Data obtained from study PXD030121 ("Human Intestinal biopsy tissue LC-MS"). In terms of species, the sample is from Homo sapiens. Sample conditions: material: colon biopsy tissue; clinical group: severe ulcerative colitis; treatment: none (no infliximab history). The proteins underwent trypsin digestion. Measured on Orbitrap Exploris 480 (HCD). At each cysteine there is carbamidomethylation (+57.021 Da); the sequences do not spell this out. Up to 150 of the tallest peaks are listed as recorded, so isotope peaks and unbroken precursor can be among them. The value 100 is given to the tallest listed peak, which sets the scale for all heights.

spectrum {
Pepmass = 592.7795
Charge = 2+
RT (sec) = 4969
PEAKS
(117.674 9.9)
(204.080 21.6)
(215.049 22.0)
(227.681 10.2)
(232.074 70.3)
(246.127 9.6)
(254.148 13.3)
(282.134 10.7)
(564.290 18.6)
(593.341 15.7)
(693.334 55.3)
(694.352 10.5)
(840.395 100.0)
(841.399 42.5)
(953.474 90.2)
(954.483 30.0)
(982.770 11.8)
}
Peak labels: 564.29: y4; 693.33: y5 +E; 840.40: y6 +F; 953.47: y7 +L; 232.07: b2 +AC; 204.08: a2; 841.40: y6 iso1; 954.48: y7 iso1
Best match: ACLFENQFR
Match probability: 0.99
Modifications: only the fixed ones
Chemical formula: C52H77N15O15S
Calculated mass: 1183.5444 Da
Intensity explained: 79%
Bond coverage: 4 of 8
Neutral mass: 1183.544 Da
Order not fixed by the main ion series: A1-C2, N6-R9